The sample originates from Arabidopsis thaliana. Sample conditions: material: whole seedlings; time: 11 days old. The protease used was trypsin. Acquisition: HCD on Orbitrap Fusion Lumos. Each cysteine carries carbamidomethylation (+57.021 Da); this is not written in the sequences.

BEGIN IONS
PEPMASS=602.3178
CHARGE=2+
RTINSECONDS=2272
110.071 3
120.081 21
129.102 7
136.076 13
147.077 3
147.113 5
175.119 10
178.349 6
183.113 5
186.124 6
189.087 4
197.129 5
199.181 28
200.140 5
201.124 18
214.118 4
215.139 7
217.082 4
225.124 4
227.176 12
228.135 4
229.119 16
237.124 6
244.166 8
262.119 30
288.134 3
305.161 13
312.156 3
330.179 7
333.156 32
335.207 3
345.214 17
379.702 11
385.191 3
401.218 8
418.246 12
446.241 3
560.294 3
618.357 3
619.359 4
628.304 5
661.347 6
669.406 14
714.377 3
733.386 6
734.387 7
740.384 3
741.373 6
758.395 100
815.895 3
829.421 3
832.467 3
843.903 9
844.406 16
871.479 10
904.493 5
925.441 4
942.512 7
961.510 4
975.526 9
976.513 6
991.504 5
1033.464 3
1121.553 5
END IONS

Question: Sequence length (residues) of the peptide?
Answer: Its length is 11 residues.

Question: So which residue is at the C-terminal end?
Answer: The residue is arginine (R).

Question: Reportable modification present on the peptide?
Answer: No, nothing to report.

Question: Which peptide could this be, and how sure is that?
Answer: GGFALPTFTHR
How sure: very high
Competing matches: -

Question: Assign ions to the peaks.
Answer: 110.07 (imm H), 120.08 (imm F), 175.12 (y(1)), 262.12 (b(3)), 305.16 (a(4)), 333.16 (b(4)), 379.70 (y(6) 2+), 418.25 (a(5)), 446.24 (b(5)), 560.29 (y(4)), 661.35 (y(5)), 740.38 (y(6)-H2O), 741.37 (y(6)-NH3), 758.40 (y(6)), 871.48 (y(7)), 942.51 (y(8))

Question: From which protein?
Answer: Pathogenesis-related thaumatin superfamily protein (At2g28790, A0A1P8B068), residues 80 to 90; the same sequence is also encoded elsewhere (other genes: 2).

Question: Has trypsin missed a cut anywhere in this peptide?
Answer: Zero.

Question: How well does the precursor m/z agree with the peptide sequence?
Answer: The m/z should be 602.3171 in theory, so the error is +1.2 ppm.

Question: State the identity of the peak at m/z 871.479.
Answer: For m/z 871.479, the assignment is y(7): the last 7 residues (LPTFTHR), charge 1+.